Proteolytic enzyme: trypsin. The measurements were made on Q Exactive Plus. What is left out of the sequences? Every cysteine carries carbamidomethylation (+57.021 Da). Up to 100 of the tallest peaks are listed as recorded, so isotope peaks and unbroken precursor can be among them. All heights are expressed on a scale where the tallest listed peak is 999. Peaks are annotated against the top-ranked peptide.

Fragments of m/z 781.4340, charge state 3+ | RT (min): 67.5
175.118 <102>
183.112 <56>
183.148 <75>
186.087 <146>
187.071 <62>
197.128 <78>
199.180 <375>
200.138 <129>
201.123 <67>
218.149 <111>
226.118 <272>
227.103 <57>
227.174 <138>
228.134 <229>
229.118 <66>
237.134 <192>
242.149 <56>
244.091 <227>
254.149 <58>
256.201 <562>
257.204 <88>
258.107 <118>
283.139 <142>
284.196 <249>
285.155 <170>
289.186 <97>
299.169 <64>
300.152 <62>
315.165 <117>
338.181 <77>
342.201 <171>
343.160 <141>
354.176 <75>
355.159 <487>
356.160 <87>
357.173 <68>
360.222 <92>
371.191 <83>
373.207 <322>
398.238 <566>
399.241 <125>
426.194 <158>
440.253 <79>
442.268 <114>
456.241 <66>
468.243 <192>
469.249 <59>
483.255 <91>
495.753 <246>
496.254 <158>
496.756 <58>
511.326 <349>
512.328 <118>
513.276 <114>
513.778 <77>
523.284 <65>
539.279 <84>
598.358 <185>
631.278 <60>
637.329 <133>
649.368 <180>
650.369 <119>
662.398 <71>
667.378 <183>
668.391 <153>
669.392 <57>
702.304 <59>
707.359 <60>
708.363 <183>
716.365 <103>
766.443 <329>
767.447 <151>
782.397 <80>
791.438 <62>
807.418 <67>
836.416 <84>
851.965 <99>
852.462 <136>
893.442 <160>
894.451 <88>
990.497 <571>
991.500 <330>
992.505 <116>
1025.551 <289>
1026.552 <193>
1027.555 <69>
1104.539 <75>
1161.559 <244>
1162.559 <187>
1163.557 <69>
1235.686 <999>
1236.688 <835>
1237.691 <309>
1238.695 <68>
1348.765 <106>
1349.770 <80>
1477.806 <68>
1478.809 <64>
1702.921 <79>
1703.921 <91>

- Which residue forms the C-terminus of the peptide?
  It is arginine (R).

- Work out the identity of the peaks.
  y1 +R 175.118
y5 662.398
y6 +E 791.438
y8 +PH 1025.551
y8²⁺ 513.276
y10 +PL 1235.686
y11 +I 1348.765
y12 +E 1477.806
y14 +PQ 1702.921
y14²⁺ 851.965
b2 +LL 227.174
b3 +D 342.201
y7-NH3²⁺ 456.241
a2 199.180
int. AGV 228.134
int. DAG 244.091
int. AGVA 299.169
int. LDA 300.152
int. DAGV 343.160
int. PQE 355.159
int. LDAG 357.173
int. QEI 371.191
int. APQE 426.194
int. PQEI 468.243
int. PQE iso1 356.160
int. PQEI iso1 469.249
y8²⁺ iso1 513.778
y14²⁺ iso1 852.462
y8 iso1 1026.552
y8 iso2 1027.555
y10 iso1 1236.688
y10 iso2 1237.691
y10 iso3 1238.695
y11 iso1 1349.770
y12 iso1 1478.809
y14 iso1 1703.921

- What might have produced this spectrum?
  LLDAGVAPQEIPLPHEFLINR (prob. 99%)

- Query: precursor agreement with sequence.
  The mass error is +0.3 ppm, as the calculated m/z is 781.4337.

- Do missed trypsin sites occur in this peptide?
  It has none.

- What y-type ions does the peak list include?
  y1, y5, y6, y8, y10, y11, y12 and y14.